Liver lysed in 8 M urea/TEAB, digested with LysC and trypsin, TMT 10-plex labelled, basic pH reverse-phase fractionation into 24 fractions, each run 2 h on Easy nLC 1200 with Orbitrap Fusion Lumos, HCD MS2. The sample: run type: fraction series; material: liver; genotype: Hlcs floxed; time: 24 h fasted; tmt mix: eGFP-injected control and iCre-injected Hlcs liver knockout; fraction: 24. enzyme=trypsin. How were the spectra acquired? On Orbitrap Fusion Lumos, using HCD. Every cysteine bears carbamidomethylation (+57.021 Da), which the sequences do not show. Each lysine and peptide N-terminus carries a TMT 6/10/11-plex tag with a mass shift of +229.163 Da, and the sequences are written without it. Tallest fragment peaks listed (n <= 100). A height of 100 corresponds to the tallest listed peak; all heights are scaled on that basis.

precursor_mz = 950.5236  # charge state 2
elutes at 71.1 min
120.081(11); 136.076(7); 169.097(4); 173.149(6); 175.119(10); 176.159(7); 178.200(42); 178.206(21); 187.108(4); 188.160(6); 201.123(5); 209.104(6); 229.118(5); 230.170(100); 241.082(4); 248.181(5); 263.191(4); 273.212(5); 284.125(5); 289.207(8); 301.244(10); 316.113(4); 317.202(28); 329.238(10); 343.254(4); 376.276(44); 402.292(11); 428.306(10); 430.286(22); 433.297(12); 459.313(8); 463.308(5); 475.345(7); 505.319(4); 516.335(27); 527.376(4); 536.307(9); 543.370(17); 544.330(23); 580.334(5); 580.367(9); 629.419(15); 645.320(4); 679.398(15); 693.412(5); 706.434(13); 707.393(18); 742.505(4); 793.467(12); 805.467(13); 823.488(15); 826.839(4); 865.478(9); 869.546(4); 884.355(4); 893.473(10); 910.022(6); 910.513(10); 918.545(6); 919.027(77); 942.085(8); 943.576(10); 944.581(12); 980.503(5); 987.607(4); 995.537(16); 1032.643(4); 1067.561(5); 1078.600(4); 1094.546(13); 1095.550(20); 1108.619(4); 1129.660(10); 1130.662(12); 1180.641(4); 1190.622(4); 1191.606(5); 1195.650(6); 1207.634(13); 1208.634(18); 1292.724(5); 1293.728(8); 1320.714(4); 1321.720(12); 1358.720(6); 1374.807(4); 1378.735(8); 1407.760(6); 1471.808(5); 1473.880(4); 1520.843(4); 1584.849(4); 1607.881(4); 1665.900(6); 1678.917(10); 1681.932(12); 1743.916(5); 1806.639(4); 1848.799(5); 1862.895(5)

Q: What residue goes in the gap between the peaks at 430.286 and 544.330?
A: The two peaks differ by 114.044; this matches asparagine (N), residue mass 114.043.

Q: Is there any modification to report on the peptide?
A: Yes, it carries oxidation on M11.

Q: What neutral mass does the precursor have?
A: Neutral mass: 1899.033 Da; formula: (m/z − 1.00728) × 2.

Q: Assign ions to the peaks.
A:
* 376.28 = y1 +K
* 580.33 = y3 +GM[+15.9949]
* 693.41 = y4 +L
* 317.20 = b1 +S
* 430.29 = b2 +L
* 544.33 = b3 +N
* 707.39 = b4 +Y
* 893.47 = b5 +W
* 980.50 = b6 +S
* 1094.55 = b7 +N
* 1207.63 = b8 +L
* 1320.71 = b9 +L
* 459.31 = y2-CH4SO
* 629.42 = y4-CH4SO
* 742.51 = y5-CH4SO
* 943.58 = y7-CH4SO
* 1129.66 = y8-CH4SO
* 289.21 = a1
* 402.29 = a2
* 516.34 = a3
* 679.40 = a4
* 865.48 = a5
* 1292.72 = a9
* 136.08 = imm Y
* 230.17 = whole tag
* 1130.66 = y8-CH4SO+i
* 1208.63 = b8+i
* 1293.73 = a9+i

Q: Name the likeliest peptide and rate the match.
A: {"SLNYWSNLLGM[+15.9949]K": "99%"}

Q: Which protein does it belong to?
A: Glyoxalase domain-containing protein 4 (Glod4, Q9CPV4), residues 151 to 162.